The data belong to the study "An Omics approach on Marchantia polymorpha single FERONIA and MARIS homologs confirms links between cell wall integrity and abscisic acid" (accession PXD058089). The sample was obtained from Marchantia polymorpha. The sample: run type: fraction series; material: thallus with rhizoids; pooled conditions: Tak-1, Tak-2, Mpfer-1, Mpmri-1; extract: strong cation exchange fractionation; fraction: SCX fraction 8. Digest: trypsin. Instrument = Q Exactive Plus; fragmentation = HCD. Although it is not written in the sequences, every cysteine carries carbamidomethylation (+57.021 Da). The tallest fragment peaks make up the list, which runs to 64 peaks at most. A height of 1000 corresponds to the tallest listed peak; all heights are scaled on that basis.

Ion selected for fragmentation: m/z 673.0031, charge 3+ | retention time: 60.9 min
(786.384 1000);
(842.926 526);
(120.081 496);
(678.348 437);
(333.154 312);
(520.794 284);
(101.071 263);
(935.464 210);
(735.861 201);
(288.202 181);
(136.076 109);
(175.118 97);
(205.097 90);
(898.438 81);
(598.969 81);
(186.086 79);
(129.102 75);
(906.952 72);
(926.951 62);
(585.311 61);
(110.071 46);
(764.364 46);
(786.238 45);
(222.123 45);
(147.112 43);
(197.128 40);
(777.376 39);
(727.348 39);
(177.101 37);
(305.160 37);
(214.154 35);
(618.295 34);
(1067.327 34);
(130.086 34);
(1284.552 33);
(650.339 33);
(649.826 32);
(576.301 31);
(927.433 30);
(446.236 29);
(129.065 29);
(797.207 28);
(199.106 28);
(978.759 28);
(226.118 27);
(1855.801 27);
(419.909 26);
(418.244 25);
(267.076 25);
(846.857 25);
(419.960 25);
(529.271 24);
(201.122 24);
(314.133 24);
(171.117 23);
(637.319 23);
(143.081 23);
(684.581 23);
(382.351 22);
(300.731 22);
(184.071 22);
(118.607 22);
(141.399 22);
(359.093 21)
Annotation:
175.118  y1 +R
288.202  y2 +L
520.794  y9 2+
585.311  y10 2+ +E
678.348  y12 2+ +GE
735.861  y13 2+ +D
786.384  y14 2+ +T
842.926  y15 2+ +I
906.952  y16 2+ +Q
935.464  y17 2+ +G
205.097  b2 +FG
333.154  b3 +Q
446.236  b4 +I
727.348  y13-NH3 2+
777.376  y14-H2O 2+
898.438  y16-NH3 2+
926.951  y17-NH3 2+
529.271  b5-H2O
177.101  a2
305.160  a3
418.244  a4
186.086  GQ internal
199.106  PT internal
101.071  immonium Q
120.081  immonium F
First choice: FGQITDGEEPRPTTAELR
P(correct): 99%
PTMs: none | Theoretical neutral mass: 2015.9912 Da | Explained intensity: 78% | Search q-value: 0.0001 | Precursor neutral mass: 2015.987 Da | Residues whose order the peaks leave open: G7-E8, P10-E16